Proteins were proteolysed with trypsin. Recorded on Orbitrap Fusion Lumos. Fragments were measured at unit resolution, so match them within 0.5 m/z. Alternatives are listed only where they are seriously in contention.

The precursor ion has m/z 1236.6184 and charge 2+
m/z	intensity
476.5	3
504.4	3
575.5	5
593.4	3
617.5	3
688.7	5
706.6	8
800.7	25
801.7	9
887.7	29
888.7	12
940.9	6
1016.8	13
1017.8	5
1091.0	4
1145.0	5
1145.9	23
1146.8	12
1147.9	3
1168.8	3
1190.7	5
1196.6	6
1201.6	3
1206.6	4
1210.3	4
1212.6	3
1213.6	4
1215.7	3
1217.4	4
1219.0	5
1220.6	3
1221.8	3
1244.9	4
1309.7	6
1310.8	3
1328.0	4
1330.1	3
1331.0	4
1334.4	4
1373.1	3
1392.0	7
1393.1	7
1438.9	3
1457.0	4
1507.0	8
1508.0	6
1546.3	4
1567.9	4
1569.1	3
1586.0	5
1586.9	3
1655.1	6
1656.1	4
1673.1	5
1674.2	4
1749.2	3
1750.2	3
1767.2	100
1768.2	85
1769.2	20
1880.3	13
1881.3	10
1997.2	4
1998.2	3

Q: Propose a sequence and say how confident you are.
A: IASASYLPYDFVEESPQVTSIR
How sure: 99%

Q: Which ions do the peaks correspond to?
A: {"476.5": "y4", "593.4": "b6", "688.7": "b7-H2O", "706.6": "b7", "800.7": "y7", "801.7": "y7 iso1", "887.7": "y8", "888.7": "y8 iso1", "940.9": "y16++", "1016.8": "y9", "1017.8": "y9 iso1", "1145.0": "y20++", "1145.9": "y10", "1146.8": "y10 iso1", "1244.9": "y11", "1328.0": "b12", "1392.0": "y12", "1393.1": "y12 iso1", "1438.9": "b13-H2O", "1457.0": "b13", "1507.0": "y13", "1508.0": "y13 iso1", "1567.9": "b14-H2O", "1569.1": "b14-H2O iso1", "1586.0": "b14", "1586.9": "b14 iso1", "1655.1": "b15-H2O", "1656.1": "b15-H2O iso1", "1673.1": "b15", "1674.2": "b15 iso1", "1749.2": "y15-H2O", "1750.2": "y15-H2O iso1", "1767.2": "y15", "1768.2": "y15 iso1", "1880.3": "y16", "1881.3": "y16 iso1", "1997.2": "b18", "1998.2": "b18 iso1"}